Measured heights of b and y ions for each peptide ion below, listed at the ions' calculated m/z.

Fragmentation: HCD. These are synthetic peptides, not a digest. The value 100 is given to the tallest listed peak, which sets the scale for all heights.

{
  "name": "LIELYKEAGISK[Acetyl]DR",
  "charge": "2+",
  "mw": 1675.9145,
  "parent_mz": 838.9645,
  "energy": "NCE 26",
  "data": [[175.119, 19, "y1+"], [227.175, 34, "b2+"], [290.146, 3, "y2+"], [356.218, 69, "b3+"], [460.251, 4, "y3+"], [469.302, 42, "b4+"], [523.285, 14, "y9++"], [547.283, 32, "y4+"], [604.817, 18, "y10++"], [632.365, 18, "b5+"], [660.367, 10, "y5+"], [661.359, 40, "y11++"], [717.389, 63, "y6+"], [725.880, 79, "y12++"], [760.460, 3, "b6+"], [782.422, 20, "y13++"], [788.426, 70, "y7+"], [889.503, 28, "b7+"], [917.469, 100, "y8+"], [960.540, 26, "b8+"], [1017.562, 7, "b9+"], [1045.564, 91, "y9+"], [1130.646, 12, "b10+"], [1208.627, 76, "y10+"], [1321.711, 15, "y11+"], [1450.754, 19, "y12+"], [1502.810, 9, "b13+"]]
}

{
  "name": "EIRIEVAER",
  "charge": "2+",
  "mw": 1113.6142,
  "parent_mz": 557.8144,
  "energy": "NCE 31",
  "data": [[175.119, 30, "y1+"], [243.134, 2, "b2+"], [304.162, 1, "y2+"], [375.199, 4, "y3+"], [399.235, 5, "b3+"], [436.751, 4, "y7++"], [474.267, 12, "y4+"], [493.293, 100, "y8++"], [512.319, 1, "b4+"], [603.310, 12, "y5+"], [641.362, 8, "b5+"], [716.394, 13, "y6+"], [740.430, 6, "b6+"], [811.467, 11, "b7+"], [940.510, 20, "b8+"]]
}

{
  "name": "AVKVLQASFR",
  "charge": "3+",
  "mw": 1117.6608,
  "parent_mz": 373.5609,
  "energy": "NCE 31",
  "data": [[171.113, 14, "b2+"], [175.119, 52, "y1+"], [205.113, 2, "y3++"], [299.208, 9, "b3+"], [322.187, 22, "y2+"], [398.276, 27, "b4+"], [409.219, 70, "y3+"], [474.785, 10, "y8++"], [480.257, 100, "y4+"], [511.360, 12, "b5+"], [608.315, 26, "y5+"], [639.419, 3, "b6+"], [721.399, 48, "y6+"], [820.468, 29, "y7+"]]
}

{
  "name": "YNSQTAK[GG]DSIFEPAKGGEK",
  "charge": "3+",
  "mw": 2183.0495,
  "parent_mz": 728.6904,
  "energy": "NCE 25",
  "data": [[147.113, 11, "y1+"], [278.114, 60, "b2+"], [343.695, 21, "y7++"], [365.146, 11, "b3+"], [390.198, 12, "y4+"], [408.217, 4, "y8++"], [481.751, 16, "y9++"], [493.204, 8, "b4+"], [581.809, 7, "y11++"], [639.322, 5, "y12++"], [686.383, 91, "y7+"], [760.391, 23, "y13++"], [795.910, 25, "y14++"], [815.426, 26, "y8+"], [846.434, 63, "y15++"], [910.463, 20, "y16++"], [953.979, 100, "y17++"], [954.958, 42, "b17++"], [962.494, 56, "y9+"], [1011.000, 17, "y18++"], [1075.578, 6, "y10+"], [1109.486, 6, "b9+"], [1162.610, 10, "y11+"], [1222.570, 6, "b10+"], [1277.637, 9, "y12+"]]
}

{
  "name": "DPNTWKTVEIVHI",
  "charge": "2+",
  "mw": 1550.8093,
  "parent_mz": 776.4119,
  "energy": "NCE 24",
  "data": [[269.161, 30, "y2+"], [327.130, 1, "b3+"], [368.229, 6, "y3+"], [428.178, 5, "b4+"], [481.313, 3, "y4+"], [562.827, 1, "y9++"], [592.801, 2, "b10++"], [610.356, 2, "y5+"], [613.351, 1, "y10++"], [614.257, 3, "b5+"], [642.335, 2, "b11++"], [670.372, 8, "y11++"], [709.424, 2, "y6+"], [710.865, 25, "b12++"], [718.898, 100, "y12++"], [742.352, 1, "b6+"], [810.472, 6, "y7+"], [938.567, 5, "y8+"], [942.468, 1, "b8+"], [1071.510, 3, "b9+"], [1124.646, 4, "y9+"], [1184.595, 4, "b10+"], [1225.694, 2, "y10+"], [1283.663, 12, "b11+"]]
}

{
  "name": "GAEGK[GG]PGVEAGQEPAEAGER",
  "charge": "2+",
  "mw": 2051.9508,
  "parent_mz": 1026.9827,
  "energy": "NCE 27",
  "data": [[175.119, 2, "y1+"], [258.108, 2, "b3+"], [315.130, 2, "b4+"], [361.183, 4, "y3+"], [432.220, 6, "y4+"], [557.268, 65, "b5+"], [561.263, 1, "y5+"], [711.342, 1, "b7+"], [729.353, 20, "y7+"], [748.852, 23, "y15++"], [810.410, 10, "b8+"], [858.395, 7, "y8+"], [869.921, 7, "y16++"], [898.432, 8, "y17++"], [939.453, 8, "b9+"], [962.953, 5, "y18++"], [986.454, 2, "y9+"], [1010.490, 5, "b10+"], [1043.475, 10, "y10+"], [1067.512, 2, "b11+"], [1114.512, 12, "y11+"], [1195.570, 2, "b12+"], [1243.555, 17, "y12+"], [1324.613, 8, "b13+"], [1342.623, 3, "y13+"], [1399.645, 3, "y14+"], [1496.698, 100, "y15+"]]
}

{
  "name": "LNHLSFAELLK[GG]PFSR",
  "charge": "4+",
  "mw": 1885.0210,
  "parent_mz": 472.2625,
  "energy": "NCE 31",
  "data": [[175.119, 3, "y1+"], [253.640, 15, "y4++"], [262.151, 5, "y2+"], [365.193, 8, "b3+"], [374.709, 9, "y5++"], [392.211, 1, "b7++"], [409.219, 9, "y3+"], [431.251, 6, "y6++"], [456.732, 3, "b8++"], [478.277, 4, "b4+"], [487.793, 4, "y7++"], [506.272, 100, "y4+"], [513.274, 2, "b9++"], [565.309, 7, "b5+"], [712.378, 6, "b6+"], [748.410, 13, "y5+"], [783.415, 7, "b7+"], [861.494, 6, "y6+"], [912.457, 15, "b8+"], [974.578, 1, "y7+"], [1025.542, 6, "b9+"], [1138.625, 1, "b10+"]]
}

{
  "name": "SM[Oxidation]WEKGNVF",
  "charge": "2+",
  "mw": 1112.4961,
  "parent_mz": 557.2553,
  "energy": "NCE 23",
  "data": [[166.086, 91, "y1+"], [235.075, 67, "b2+"], [265.155, 19, "y2+"], [421.154, 9, "b3+"], [425.182, 34, "b7++"], [436.219, 2, "y4+"], [474.716, 81, "b8++"], [513.739, 7, "y8++"], [550.197, 12, "b4+"], [564.314, 10, "y5+"], [678.292, 3, "b5+"], [693.357, 18, "y6+"], [735.313, 3, "b6+"], [849.356, 68, "b7+"], [879.436, 100, "y7+"], [948.424, 79, "b8+"]]
}